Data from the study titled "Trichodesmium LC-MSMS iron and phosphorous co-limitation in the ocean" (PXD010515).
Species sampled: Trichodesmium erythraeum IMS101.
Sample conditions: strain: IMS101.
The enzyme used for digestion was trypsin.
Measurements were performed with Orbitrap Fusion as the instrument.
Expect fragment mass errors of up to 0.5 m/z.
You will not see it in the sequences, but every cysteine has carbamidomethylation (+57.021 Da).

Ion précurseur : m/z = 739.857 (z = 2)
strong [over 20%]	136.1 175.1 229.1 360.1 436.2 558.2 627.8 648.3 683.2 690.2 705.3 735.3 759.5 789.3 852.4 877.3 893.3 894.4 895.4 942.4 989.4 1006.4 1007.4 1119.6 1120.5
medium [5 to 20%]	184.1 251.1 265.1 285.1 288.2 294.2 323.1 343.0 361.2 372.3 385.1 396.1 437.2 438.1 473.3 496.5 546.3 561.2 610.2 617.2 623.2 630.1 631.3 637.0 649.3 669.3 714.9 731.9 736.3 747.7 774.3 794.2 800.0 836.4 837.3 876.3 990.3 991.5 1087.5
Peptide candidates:
* NNMILGTSPDFNR | 0.99
Formula: C62H99N19O21S
Calculated monoisotopic mass: 1477.6984 Da
Intensity explained: 49%
Bond coverage: 9 of 12
Source protein: demethylphylloquinone reductase (Tery_3661, Q10YF1)
Organism: Trichodesmium erythraeum
Residues the ladder does not order: P9-D10, F11-N12
Peak annotations: y1 = 175.1, b2 = 229.1, b3-NH3 = 343.0, b3 = 360.1, b3 isotope = 361.2, y3 = 436.2, b4 = 473.3, y5 = 648.3, y5 isotope = 649.3, y6 = 735.3, y6 isotope = 736.3, y7 = 836.4, y8-NH3 = 876.3, y8 = 893.3, y8 isotope = 894.4, y9-NH3 = 989.4, y9-NH3 isotope = 990.3, y9 = 1006.4, y9 isotope = 1007.4, y10 = 1119.6, y10 isotope = 1120.5